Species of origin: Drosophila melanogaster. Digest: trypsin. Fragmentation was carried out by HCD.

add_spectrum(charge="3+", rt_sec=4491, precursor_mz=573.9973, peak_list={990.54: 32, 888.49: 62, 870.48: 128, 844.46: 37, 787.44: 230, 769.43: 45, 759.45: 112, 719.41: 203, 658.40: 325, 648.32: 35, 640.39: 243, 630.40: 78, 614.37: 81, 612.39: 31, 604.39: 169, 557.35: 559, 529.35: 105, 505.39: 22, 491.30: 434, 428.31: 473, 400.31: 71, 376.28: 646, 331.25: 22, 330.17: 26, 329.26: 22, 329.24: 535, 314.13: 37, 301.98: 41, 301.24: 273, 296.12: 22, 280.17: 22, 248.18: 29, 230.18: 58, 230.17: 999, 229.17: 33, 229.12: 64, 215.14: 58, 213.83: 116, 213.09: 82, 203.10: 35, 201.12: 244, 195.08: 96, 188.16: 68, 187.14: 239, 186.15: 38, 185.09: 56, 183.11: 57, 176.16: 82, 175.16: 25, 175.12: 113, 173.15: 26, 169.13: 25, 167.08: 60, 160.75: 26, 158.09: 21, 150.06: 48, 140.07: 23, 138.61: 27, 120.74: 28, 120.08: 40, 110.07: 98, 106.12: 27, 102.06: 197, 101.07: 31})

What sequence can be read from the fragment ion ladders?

A precursor at m/z 573.9973 with charge 3+ means a neutral mass of 1718.970 Da.

y series | from C-terminus | start H2O + H+ (19.018):
y1 376.28: +357.26 = K(+229.16)
y2 491.30: +115.02 = D
y3 604.39: +113.09 = L/I
y4 719.41: +115.02 = D
From the last y ion up to MH+: 1000.57 = an open gap

The b ions, taken from the N-terminus, build up from a proton (1.007):
b1 329.24: +328.23 = V with the terminal +229.16
b2 428.31: +99.07 = V
b3 557.35: +129.04 = E
b4 658.40: +101.05 = T
b5 787.44: +129.04 = E
b6 888.49: +101.05 = T

Given the precursor mass, the b ion at 888.49 and the y ion at 719.41 break bonds that are 113.08 apart: L/I

We match the spectrum to [TMT6plex]-VVETETIDLDK[TMT6plex], calculated mass 1718.971 Da. Note that the steps do not separate L from I.

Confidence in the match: 99%
Assignments: 230.17 is tag ion, 376.28 is y1, 557.35 is b3, 329.24 is b1, 428.31 is b2, 491.30 is y2, 658.40 is b4, 301.24 is a1, 201.12 is internal VE-CO, 640.39 is b4-H2O, 187.14 is internal TI-CO, 787.44 is b5, 719.41 is y4, 102.06 is imm(E), 604.39 is y3, 870.48 is b6-H2O, 759.45 is a5, 529.35 is a3, 630.40 is a4, 400.31 is a2, 229.12 is internal VE, 888.49 is b6, 215.14 is internal TI, 769.43 is b5-H2O, 330.17 is internal VET